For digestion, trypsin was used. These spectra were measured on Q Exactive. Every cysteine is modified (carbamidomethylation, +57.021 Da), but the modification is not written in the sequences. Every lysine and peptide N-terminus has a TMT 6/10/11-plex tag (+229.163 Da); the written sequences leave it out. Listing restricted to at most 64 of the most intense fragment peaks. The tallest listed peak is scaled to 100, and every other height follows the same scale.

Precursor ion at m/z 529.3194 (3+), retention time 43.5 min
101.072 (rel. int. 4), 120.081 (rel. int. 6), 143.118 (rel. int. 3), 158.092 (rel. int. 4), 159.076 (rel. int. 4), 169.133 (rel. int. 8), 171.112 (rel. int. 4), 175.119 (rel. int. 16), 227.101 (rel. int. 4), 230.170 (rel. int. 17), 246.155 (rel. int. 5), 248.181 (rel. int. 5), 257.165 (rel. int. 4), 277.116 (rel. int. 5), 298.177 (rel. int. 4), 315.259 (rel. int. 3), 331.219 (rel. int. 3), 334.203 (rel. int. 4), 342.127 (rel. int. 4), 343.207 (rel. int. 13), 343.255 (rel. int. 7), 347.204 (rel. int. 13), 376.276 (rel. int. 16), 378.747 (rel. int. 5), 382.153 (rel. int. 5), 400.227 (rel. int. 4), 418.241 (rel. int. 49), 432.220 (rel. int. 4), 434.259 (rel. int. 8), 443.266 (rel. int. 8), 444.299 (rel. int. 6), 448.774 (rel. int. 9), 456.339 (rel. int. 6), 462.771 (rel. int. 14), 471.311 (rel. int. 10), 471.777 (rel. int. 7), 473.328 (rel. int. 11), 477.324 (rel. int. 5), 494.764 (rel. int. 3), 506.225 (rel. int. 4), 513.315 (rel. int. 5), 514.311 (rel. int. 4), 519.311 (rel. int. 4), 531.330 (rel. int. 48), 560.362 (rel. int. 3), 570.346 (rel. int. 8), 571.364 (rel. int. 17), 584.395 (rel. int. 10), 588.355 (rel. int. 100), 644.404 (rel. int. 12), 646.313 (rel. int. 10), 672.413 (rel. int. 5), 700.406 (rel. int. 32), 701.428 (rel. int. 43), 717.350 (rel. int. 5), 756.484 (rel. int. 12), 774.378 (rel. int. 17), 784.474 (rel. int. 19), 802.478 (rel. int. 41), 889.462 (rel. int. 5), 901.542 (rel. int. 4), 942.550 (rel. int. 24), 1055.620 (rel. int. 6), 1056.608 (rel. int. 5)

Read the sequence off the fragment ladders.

The 3+ precursor ion, m/z 529.3194, has neutral mass 1584.936 Da.

The y ions, taken from the C-terminus, build up from water plus a proton (19.018):
y1 175.119: +156.101 = R
y2 246.155: +71.036 = A
y3 347.204: +101.049 = T
y4 418.241: +71.037 = A
y6 644.404: +226.163 = a gap consistent with L/I + L/I
y7 701.428: +57.024 = G
y8 802.478: +101.050 = T
y9 901.542: +99.064 = V
Step from the last y ion to MH+: 684.40 = a stretch of undetermined residues

b ions, from the N-terminus, starting at a proton (1.007):
b1 331.219: +330.212 = T with the terminal +229.16
b2 444.299: +113.080 = L/I
b3 531.330: +87.031 = S
b4 588.355: +57.025 = G
b6 784.474: +196.119 = possibly P + V
b8 942.550: +158.076 = possibly A + S, or G + T
b9 1055.620: +113.070 = L/I

Across the two ladders, b 588.355 to the complement of y 901.542: 97.05 = P
Across the two ladders, b 1055.620 to the complement of y 418.241: 113.09 = L/I

Peptide: TLSGPVTGLLATAR | calculated mass: 1584.940 Da. The steps do not tell L from I, so the letters chosen there are not shown by the ladders.

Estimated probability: 0.99
Labelled peaks:
- y1 +R, 175.119
- y2 +A, 246.155
- y3 +T, 347.204
- y4 +A, 418.241
- y6 +LL, 644.404
- y7 +G, 701.428
- y8 +T, 802.478
- y9 +V, 901.542
- b1 +T, 331.219
- b2 +L, 444.299
- b3 +S, 531.330
- b4 +G, 588.355
- b6 +PV, 784.474
- b8 +TG, 942.550
- b9 +L, 1055.620
- y1-NH3, 158.092
- y4-H2O, 400.227
- y5-H2O 2+, 257.165
- y11-H2O 2+, 519.311
- b3-H2O, 513.315
- b4-H2O, 570.346
- a4, 560.362
- a6, 756.484
- int(GL-CO), 143.118
- int(TG), 159.076
- int(GL), 171.112
- int(PVT), 298.177
- tag ion, 230.170